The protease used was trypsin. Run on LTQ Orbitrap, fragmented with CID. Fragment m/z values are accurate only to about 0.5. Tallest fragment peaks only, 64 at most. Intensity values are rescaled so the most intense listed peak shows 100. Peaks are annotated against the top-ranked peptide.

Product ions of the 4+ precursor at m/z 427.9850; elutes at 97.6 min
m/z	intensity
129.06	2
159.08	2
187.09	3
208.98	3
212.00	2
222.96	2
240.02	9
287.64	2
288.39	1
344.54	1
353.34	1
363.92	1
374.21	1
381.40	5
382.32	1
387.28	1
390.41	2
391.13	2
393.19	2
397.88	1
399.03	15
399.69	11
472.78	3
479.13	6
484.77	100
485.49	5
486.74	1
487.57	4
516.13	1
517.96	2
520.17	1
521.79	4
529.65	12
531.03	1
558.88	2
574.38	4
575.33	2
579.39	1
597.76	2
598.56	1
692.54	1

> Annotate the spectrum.
mz,ion
574.38,y5
472.78,y8(2+) +EQL
529.65,y9(2+) +L
484.77,y12(3+) +WAH
240.02,b2-18
159.08,imm. W
575.33,y5 iso1

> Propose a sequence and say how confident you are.
EQWAHLEQLSAIRK
Certainty: 0.99

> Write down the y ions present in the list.
y5, y8, y9 and y12.